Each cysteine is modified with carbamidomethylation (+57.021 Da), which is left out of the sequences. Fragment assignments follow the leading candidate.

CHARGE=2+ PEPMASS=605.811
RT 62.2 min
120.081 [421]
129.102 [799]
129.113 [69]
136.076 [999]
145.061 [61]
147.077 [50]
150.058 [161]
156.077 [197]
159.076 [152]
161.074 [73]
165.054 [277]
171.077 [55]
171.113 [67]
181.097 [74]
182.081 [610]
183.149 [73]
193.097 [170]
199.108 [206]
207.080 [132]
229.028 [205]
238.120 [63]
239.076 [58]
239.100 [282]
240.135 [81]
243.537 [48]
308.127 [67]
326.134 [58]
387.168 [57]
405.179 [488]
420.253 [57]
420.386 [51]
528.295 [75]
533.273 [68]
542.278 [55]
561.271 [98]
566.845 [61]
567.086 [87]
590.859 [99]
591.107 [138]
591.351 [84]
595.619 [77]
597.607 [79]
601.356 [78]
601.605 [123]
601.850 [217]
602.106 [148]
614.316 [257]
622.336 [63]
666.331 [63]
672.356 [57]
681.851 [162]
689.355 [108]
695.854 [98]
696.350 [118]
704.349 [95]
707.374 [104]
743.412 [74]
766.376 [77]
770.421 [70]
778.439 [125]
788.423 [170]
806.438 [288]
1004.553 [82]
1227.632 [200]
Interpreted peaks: 150.058 y1 +M, 207.080 y2 +G, 308.127 y3 +T, 405.179 y4 +P, 707.374 b7, 806.438 b8 +V, 387.168 y4-H2O, 689.355 b7-H2O, 788.423 b8-H2O, 778.439 a8, 120.081 imm. F
Call: KVSFTGSVPTGM (0.90)
Elemental formula: C53H87N13O17S | Calculated monoisotopic mass: 1209.6064 Da | Bond coverage: 5 of 11 | Source protein: 4-trimethylaminobutyraldehyde dehydrogenase (ALDH9A1, P49189) | Organism: Homo sapiens | Measured neutral mass: 1209.607 Da | Order not shown by the fragments: K1-S7

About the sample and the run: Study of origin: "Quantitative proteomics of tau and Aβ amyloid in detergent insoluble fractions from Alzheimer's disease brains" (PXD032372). Organism: Homo sapiens. Sample conditions: material: frontal cortex; clinical group: Alzheimer's disease. Digestion of the proteins employed Lys-N. Tandem mass spectra were obtained on Orbitrap Eclipse by means of HCD fragmentation.